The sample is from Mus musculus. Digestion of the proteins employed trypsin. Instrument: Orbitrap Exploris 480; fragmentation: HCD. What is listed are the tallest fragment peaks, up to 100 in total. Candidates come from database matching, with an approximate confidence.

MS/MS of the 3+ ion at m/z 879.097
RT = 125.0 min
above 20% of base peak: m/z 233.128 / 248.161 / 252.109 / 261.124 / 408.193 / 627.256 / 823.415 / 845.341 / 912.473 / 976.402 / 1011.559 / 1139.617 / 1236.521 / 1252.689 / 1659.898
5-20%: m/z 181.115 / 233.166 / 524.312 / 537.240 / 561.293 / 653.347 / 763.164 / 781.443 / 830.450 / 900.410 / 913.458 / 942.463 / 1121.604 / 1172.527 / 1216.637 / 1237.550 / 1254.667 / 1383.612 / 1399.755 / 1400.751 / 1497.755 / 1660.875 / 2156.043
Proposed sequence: HNIM(+15.99)DFAMPYFIQVMKEYLTK
Chance of being right: 98%
Theoretical neutral mass: 2634.2685 Da
Matched intensity: 70%
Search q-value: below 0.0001
Precursor neutral mass: 2634.269 Da
Identified fragments: 233.128 -> int. PY-28, 248.161 -> y2, 252.109 -> b2, 261.124 -> int. PY, 408.193 -> int. PYF, 524.312 -> y4, 537.240 -> b9(2+), 627.256 -> b5, 653.347 -> y5, 781.443 -> y6, 830.450 -> y13(2+), 912.473 -> y7, 976.402 -> b8, 1011.559 -> y8, 1121.604 -> y9-18, 1139.617 -> y9, 1172.527 -> b10-64, 1236.521 -> b10, 1252.689 -> y10, 1383.612 -> b11, 1399.755 -> y11, 1400.751 -> y11 isotope, 1659.898 -> y13